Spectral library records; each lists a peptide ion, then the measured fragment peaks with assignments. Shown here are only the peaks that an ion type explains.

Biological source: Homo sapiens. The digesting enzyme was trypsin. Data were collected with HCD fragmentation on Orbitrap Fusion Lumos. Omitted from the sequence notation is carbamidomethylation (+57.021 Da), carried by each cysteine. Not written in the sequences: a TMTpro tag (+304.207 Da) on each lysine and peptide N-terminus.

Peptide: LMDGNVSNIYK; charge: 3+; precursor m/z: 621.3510
136.075:0.19 imm. Y
202.082:0.08 int. SN
287.098:0.04 int. DGN
305.214:0.14 cleaved tag
390.303:0.04 a1
418.298:0.30 b1
451.320:0.85 y1
549.339:0.22 b2
614.383:0.99 y2
664.366:0.25 b3
721.387:0.22 b4
727.468:0.13 y3
807.436:0.10 a5
817.415:0.04 b5-H2O
835.430:1.00 b5
841.509:0.09 y4
906.504:0.04 a6
911.514:0.05 y5-NH3
928.543:0.07 y5
934.499:0.12 b6
1003.519:0.05 b7-H2O
1021.532:0.07 b7
1135.571:0.11 b8
Match confidence: firm, 99%

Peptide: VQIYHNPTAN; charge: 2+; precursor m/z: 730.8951
110.071:0.35 imm. H
136.076:0.14 imm. Y
171.113:0.08 int. PT-CO
181.097:0.05 int. PT-H2O
187.071:0.03 y2-NH3
199.107:0.07 int. PT
204.098:0.06 y2
212.103:0.05 int. NP
252.109:0.17 int. HN
252.134:0.11 int. PTA-H2O
270.144:0.04 int. PTA
273.134:0.03 int. YH-CO
301.129:0.04 int. YH
305.145:0.04 y3
305.214:0.02 cleaved tag
376.288:0.05 a1
384.187:0.06 y4-H2O
385.171:0.10 y4-NH3
402.198:0.34 y4
404.283:0.19 b1
415.172:0.08 int. YHN
473.277:0.49 b5++
516.240:0.05 y5
521.293:0.04 b6-H2O++
521.786:0.03 b6-NH3++
530.299:0.77 b6++
532.341:0.42 b2
578.825:0.09 b7++
617.430:0.11 a3
620.343:0.15 b8-H2O++
629.348:0.07 b8++
645.425:0.68 b3
653.299:0.05 y6
655.862:0.03 b9-H2O++
722.381:0.08 prec-NH3++
780.493:0.12 a4
808.488:1.00 b4
917.551:0.13 a5
945.547:0.24 b5
1031.594:0.07 a6
1059.589:0.24 b6
Match confidence: firm, 99%